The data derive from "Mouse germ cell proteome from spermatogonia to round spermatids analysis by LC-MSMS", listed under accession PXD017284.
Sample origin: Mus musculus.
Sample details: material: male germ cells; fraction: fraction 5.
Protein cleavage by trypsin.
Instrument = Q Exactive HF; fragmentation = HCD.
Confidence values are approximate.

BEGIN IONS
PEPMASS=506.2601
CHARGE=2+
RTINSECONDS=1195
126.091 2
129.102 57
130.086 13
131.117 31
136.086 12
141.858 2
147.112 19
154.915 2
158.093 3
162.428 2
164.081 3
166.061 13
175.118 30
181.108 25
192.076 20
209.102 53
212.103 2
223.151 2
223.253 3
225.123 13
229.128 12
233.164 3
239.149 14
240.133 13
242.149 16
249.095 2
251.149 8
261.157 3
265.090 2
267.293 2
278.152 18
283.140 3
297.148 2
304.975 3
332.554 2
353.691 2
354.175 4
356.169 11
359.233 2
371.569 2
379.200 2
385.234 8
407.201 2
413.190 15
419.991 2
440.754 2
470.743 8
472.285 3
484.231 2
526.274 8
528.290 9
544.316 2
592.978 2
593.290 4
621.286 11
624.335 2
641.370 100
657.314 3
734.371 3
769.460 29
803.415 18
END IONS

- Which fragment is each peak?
  y1 +K 147.11
y2 +M 278.15
y4 +HL 528.29
y6 +FQ 803.42
y7^2+ +H 470.74
b2 +AH 209.10
b3 +F 356.17
b4 +Q 484.23
b5 +H 621.29
b6 +L 734.37
y1-H2O 129.10
y1-NH3 130.09
a2 181.11
a5 593.29
int. HFQ 413.19
int. FQHL 526.27

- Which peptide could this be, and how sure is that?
  AHFQHLMK
Probability correct: 99%
Alternatives: -

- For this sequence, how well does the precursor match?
  The expected m/z is 506.2633, making the error -6.3 ppm.

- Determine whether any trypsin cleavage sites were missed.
  Count: 0.